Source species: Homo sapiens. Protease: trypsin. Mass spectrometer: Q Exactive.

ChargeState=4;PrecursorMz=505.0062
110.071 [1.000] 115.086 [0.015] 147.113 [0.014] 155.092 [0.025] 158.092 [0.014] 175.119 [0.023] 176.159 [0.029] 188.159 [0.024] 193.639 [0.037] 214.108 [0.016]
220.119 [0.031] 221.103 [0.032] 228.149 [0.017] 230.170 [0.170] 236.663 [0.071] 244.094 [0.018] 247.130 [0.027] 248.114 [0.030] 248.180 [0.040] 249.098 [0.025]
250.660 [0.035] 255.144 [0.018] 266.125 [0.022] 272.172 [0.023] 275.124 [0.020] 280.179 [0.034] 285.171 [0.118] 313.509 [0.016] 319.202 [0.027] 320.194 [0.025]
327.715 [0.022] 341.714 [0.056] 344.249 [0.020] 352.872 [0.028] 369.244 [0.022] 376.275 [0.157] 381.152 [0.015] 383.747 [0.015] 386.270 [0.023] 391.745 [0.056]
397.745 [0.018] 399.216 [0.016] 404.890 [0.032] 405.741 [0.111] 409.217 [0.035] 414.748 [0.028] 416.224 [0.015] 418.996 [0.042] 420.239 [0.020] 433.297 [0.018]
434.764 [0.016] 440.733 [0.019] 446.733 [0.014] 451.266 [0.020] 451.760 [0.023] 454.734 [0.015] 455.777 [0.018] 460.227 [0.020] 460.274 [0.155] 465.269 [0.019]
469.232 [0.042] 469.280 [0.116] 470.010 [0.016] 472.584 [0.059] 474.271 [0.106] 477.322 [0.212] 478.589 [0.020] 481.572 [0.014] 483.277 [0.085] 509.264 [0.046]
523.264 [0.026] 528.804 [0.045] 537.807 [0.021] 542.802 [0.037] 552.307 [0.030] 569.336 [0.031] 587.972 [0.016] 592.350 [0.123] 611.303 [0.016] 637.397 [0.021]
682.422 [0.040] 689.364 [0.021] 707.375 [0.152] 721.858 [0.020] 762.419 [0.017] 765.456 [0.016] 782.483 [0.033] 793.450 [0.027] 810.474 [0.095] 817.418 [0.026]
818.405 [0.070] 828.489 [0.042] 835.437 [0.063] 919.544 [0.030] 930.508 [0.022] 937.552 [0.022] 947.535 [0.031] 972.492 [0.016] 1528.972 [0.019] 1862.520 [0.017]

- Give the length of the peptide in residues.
  12 amino acid residues.

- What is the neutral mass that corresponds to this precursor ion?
  Subtract 1.00728 from the m/z and multiply the result by 4: 2015.996 Da.

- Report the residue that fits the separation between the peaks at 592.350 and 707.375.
  The interval measures 115.025 and matches aspartate (D), residue mass 115.027.

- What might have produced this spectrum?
  [TMT6plex]-RNS[Phospho]LQHHQDDTK[TMT6plex]
Reliability: confident

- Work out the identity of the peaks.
  110.071,imm H
193.639,b1 2+
230.170,cleaved tag
244.094,int. QD
247.130,int. HH-CO
250.660,b2 2+
266.125,int. QH
275.124,int. HH
285.171,b3-H3PO4 2+
341.714,b4-H3PO4 2+
376.275,y1
381.152,int. HQD
386.270,b1
405.741,b5-H3PO4 2+
409.217,y5-H2O 2+
454.734,b5 2+
474.271,b6-H3PO4 2+
477.322,y2
523.264,b6 2+
542.802,b7-H3PO4 2+
569.336,b3-H3PO4
592.350,y3
682.422,b4-H3PO4
689.364,y4-H2O
707.375,y4
721.858,b10-H3PO4 2+
810.474,b5-H3PO4
817.418,y5-H2O
818.405,y5-NH3
835.437,y5
947.535,b6-H3PO4
972.492,y6